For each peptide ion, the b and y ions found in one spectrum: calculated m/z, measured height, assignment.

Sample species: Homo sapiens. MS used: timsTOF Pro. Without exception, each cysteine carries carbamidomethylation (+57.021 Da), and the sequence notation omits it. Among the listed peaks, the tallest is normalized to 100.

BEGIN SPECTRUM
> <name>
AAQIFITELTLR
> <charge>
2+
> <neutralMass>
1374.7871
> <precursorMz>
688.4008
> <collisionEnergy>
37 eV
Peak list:
502.33  88 = y4
531.29  100 = b5
732.43  84 = y6
845.51  84 = y7
992.58  87 = y8
1105.66  14 = y9
END SPECTRUM

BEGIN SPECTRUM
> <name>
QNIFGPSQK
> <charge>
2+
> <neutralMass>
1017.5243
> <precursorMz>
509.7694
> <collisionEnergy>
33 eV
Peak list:
275.17  39 = y2
356.19  65 = b3
459.26  75 = y4
516.28  71 = y5
663.35  100 = y6
776.43  61 = y7
END SPECTRUM

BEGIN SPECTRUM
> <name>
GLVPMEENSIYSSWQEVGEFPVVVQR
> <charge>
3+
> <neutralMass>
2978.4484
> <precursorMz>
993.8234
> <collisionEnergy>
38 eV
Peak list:
270.18  100 = b3
303.18  60 = y2
349.22  86 = y6²⁺
402.25  49 = y3
498.27  8 = b5
501.31  23 = y4
565.32  87 = y10²⁺
600.38  74 = y5
627.32  91 = b6
697.44  62 = y6
756.36  50 = b7
786.91  60 = y13²⁺
844.50  65 = y7
870.40  37 = b8
957.43  57 = b9
973.55  44 = y8
1030.57  39 = y9
1070.52  46 = b10
1129.64  41 = y10
1233.58  19 = b11
1258.68  68 = y11
1355.64  42 = y23²⁺
1407.65  7 = b13
END SPECTRUM

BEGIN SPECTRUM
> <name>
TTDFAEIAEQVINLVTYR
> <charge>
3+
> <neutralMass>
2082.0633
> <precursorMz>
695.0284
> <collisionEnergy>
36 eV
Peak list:
439.23  45 = y3
665.28  48 = b6
765.43  100 = y6
778.36  81 = b7
878.51  64 = y7
978.44  45 = b9
1106.50  23 = b10
END SPECTRUM

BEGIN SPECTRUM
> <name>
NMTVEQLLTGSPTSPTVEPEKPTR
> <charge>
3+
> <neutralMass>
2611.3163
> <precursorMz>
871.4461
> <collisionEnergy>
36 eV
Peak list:
347.14  32 = b3
575.25  66 = b5
719.88  35 = y13²⁺
727.41  18 = y6
791.91  63 = y15²⁺
816.39  36 = b7
842.43  40 = y16²⁺
898.97  100 = y17²⁺
929.48  54 = b8
955.52  42 = y18²⁺
955.52  40 = y8
1019.54  35 = y19²⁺
1030.52  39 = b9
1084.07  29 = y20²⁺
1133.60  53 = y21²⁺
1153.62  29 = y10
1184.12  46 = y22²⁺
END SPECTRUM

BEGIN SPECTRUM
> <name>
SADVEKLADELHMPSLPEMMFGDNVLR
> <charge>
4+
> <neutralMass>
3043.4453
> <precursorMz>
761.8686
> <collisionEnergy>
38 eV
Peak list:
274.10  72 = b3
373.17  54 = b4
501.31  38 = y4
654.81  59 = y11²⁺
654.83  83 = b12²⁺
673.36  62 = y6
720.35  17 = b13²⁺
803.39  63 = y14²⁺
812.39  77 = b15²⁺
820.43  39 = y7
868.93  52 = b16²⁺
951.47  100 = y8
981.98  76 = b18²⁺
1047.50  62 = b19²⁺
1082.51  32 = y9
1211.55  8 = y10
1439.68  44 = b13
END SPECTRUM